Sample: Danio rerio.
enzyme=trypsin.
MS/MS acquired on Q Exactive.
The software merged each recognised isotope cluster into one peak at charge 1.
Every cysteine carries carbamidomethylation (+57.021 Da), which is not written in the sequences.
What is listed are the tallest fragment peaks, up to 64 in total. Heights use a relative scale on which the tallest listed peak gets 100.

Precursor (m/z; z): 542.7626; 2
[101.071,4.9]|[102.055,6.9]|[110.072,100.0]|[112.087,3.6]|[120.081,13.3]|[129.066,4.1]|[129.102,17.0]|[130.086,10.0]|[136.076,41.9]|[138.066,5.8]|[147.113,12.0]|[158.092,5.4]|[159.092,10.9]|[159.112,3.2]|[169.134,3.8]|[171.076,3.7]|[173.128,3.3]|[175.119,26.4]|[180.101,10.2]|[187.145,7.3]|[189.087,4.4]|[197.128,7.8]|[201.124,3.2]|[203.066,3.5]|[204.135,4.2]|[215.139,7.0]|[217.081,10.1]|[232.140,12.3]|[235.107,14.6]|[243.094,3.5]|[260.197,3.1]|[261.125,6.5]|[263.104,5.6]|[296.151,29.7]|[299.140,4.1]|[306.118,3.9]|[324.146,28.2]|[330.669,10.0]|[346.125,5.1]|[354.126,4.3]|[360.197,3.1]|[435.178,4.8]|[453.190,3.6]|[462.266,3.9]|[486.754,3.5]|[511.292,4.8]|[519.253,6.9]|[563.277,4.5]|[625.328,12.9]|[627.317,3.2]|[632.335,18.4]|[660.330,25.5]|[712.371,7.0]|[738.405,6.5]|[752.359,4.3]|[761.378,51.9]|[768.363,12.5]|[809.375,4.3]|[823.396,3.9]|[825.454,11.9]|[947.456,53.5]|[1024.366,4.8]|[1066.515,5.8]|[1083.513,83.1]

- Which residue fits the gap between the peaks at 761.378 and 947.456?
  Measured gap 186.078 versus residue mass 186.079: a match to tryptophan (W).

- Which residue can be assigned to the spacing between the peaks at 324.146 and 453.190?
  The interval measures 129.044 and matches glutamate (E), residue mass 129.043.

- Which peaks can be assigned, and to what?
  110.072 -> immonium H, 947.456 -> y8, 761.378 -> y7, 296.151 -> a2, 324.146 -> b2, 175.119 -> y1, 632.335 -> y6, 232.140 -> y2, 159.092 -> immonium W, 197.128 -> internal-LT-H2O, 187.145 -> internal-LT-CO, 215.139 -> internal-LT, 102.055 -> immonium E, 519.253 -> y5, 158.092 -> y1-NH3, 435.178 -> b3-H2O, 453.190 -> b3, 112.087 -> immonium R-NH3

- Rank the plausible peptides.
  HWELTGEGR
Assignment confidence: 0.99
Next best: nothing close

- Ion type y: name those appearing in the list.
  y1, y2, y5, y6, y7 and y8.

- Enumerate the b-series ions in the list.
  b2 and b3.

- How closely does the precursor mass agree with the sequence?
  Calculation gives m/z 542.7622, hence an error of +0.8 ppm.

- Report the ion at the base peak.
  The peak at m/z 110.072 is assigned to immonium H, which represents the immonium ion of histidine.